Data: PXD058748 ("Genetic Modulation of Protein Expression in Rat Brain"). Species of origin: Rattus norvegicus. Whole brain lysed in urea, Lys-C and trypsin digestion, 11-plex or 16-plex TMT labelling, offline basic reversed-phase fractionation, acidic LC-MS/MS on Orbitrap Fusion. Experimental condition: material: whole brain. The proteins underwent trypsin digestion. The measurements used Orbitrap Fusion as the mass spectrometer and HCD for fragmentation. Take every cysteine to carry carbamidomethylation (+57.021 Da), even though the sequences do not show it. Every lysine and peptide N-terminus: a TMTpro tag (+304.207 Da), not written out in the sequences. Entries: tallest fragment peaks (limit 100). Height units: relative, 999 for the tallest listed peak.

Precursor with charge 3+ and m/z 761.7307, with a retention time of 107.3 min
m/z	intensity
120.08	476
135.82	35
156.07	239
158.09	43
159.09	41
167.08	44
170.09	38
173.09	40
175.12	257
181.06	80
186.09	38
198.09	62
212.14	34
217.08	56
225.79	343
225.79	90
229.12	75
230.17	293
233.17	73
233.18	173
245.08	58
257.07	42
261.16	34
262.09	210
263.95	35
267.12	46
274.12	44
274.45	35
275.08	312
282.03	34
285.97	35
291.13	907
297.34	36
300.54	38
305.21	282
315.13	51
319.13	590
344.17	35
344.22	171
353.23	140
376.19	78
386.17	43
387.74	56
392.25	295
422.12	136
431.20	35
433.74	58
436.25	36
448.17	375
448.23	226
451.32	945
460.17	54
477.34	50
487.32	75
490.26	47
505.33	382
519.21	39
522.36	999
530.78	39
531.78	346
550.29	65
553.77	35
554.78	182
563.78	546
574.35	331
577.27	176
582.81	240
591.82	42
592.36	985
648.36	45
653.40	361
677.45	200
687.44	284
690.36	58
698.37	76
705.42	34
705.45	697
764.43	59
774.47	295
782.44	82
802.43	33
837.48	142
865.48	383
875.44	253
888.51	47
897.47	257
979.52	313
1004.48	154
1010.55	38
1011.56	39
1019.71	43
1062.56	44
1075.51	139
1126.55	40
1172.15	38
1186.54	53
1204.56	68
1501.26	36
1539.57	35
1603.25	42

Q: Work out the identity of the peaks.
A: 451.32 = y1, 522.36 = y2, 653.40 = y3, 782.44 = y4, 897.47 = y5, 1010.55 = y6, 392.25 = b1, 505.33 = b2, 592.36 = b3, 705.45 = b4, 865.48 = b5, 979.52 = b6, 1126.55 = b7, 764.43 = y4-H2O, 487.32 = b2-H2O, 574.35 = b3-H2O, 687.44 = b4-H2O, 1062.56 = b7-CH4SO, 477.34 = a2, 677.45 = a4, 837.48 = a5, 217.08 = int DE-CO, 229.12 = int LD, 233.17 = int FL-CO, 245.08 = int DE, 261.16 = int FL, 262.09 = int NM(+15.99), 275.08 = int CN, 376.19 = int FLD, 422.12 = int CNM(+15.99), 120.08 = immonium F, 305.21 = cleaved tag, 1011.56 = y6 13C

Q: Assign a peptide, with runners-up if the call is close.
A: SLSLCNM(+15.99)FLDEMAK (confidence 0.99)

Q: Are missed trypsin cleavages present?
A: No missed sites.

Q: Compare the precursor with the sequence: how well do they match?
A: Calc. m/z 761.7275, error +4.2 ppm.

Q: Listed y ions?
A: y1, y2, y3, y4, y5 and y6.